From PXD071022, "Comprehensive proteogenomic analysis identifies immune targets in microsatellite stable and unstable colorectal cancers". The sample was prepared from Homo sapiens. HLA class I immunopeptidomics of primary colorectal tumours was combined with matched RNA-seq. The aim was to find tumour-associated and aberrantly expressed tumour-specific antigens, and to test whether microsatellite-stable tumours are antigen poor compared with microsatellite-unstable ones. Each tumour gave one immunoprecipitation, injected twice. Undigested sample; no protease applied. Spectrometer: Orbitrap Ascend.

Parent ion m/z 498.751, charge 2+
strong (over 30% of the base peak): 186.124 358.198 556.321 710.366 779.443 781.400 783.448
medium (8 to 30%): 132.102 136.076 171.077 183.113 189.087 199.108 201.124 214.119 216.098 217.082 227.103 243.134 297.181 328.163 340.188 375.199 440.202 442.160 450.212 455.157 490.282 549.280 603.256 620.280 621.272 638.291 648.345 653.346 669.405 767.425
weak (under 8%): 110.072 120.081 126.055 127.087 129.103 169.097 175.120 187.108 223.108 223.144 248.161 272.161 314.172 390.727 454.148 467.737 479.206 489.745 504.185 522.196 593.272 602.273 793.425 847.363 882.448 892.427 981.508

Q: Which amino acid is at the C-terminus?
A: Arginine, symbol R.

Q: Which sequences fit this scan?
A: NTAGYIVCR
Estimated probability: 0.99

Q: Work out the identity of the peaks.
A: 136.076: imm Y; 175.120: y1; 216.098: b2; 489.745: precursor-18(2+); 490.282: y4; 653.346: y5; 710.366: y6; 781.400: y7; 882.448: y8

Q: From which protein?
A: Nuclear pore complex protein Nup160 (NUP160, Q12769), residues 710 to 718.

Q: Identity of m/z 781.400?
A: That's y7 at m/z 781.400, in other words the last 7 residues (AGYIVCR), charge 1+.